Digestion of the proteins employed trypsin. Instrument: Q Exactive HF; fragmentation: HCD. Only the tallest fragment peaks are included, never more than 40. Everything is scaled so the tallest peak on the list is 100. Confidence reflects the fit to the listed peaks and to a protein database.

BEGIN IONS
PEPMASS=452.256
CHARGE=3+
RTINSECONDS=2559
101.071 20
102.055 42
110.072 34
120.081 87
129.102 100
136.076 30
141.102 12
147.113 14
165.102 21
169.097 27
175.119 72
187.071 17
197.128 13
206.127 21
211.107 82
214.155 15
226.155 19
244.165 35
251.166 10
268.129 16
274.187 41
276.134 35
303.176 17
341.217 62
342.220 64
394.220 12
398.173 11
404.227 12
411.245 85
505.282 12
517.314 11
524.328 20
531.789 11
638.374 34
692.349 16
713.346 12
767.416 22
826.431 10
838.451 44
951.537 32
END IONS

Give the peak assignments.
120.081 (imm(F)) | 411.245 (y3) | 175.119 (y1) | 838.451 (y7) | 102.055 (imm(E)) | 274.187 (y2) | 276.134 (internal FQ) | 638.374 (y5) | 110.072 (imm(H)) | 951.537 (y8) | 767.416 (y6) | 206.127 (y3 2+) | 101.071 (imm(Q)) | 524.328 (y4) | 394.220 (y3-NH3) | 404.227 (b3) | 531.789 (y9-NH3 2+) | 517.314 (b4)

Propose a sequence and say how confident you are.
KFQLAENIHVR (0.99)

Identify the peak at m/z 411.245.
m/z 411.245 is y3: the last 3 residues (HVR), charge 1+.